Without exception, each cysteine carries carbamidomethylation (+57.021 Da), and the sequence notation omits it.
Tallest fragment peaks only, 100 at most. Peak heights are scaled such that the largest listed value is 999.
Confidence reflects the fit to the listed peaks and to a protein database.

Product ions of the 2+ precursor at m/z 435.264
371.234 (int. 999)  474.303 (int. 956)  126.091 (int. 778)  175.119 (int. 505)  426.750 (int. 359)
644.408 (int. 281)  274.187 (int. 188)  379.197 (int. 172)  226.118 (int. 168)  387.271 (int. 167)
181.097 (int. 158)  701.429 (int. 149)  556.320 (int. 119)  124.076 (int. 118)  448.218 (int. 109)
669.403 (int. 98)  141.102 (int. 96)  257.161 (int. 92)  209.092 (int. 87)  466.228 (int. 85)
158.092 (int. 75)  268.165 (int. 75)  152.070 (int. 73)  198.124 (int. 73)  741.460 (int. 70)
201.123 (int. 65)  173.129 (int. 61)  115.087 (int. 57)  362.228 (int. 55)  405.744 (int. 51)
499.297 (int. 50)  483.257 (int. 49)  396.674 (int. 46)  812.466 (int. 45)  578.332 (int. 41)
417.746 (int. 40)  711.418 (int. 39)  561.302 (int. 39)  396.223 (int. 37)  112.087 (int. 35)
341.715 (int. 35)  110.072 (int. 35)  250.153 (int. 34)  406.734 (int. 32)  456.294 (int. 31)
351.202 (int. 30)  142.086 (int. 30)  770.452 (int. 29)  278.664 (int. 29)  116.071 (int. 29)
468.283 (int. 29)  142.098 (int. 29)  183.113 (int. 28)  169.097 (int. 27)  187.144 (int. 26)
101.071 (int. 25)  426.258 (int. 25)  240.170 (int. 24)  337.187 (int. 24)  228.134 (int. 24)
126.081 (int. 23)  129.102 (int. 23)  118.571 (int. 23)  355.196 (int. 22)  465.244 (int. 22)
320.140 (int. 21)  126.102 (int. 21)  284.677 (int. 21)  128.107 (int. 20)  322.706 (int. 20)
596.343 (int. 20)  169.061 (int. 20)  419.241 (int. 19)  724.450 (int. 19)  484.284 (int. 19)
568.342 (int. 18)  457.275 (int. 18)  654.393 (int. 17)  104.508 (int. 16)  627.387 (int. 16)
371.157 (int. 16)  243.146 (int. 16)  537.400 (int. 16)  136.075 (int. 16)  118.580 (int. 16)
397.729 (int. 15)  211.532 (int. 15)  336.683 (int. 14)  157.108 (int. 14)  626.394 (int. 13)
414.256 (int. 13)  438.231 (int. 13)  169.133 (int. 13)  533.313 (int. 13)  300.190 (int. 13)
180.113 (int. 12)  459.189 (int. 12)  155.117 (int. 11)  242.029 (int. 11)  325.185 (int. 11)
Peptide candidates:
1. VTIGPK[Acetyl]GR (50%)
2. VTLGPK[Acetyl]GR (50%)
Leucine and isoleucine cannot be told apart here.
Measured neutral mass: 868.513 Da
Identified fragments for the leading candidate: 175.12 (y1); 499.30 (y4); 250.15 (y4^2); 556.32 (y5); 278.66 (y5^2); 669.40 (y6); 770.45 (y7); 201.12 (b2); 468.28 (b5); 157.11 (y1-18); 158.09 (y1-17); 183.11 (b2-18); 173.13 (a2); 426.26 (prec-18^2); 426.75 (prec-17^2); 268.17 (internal-IGP); 325.19 (internal-GPK[Acetyl]); 112.09 (Imm-R-17); 126.09 (Imm-K(ac)-17)

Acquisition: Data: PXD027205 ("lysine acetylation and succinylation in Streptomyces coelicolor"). Sample from Streptomyces coelicolor. Sample details: strain: M145; material: mycelium cells; medium: TSB with 50 mM glucose; time: log phase, 2 days. Digestion protease: trypsin. Peptides were fragmented with HCD and the spectra were recorded on Q Exactive HF-X.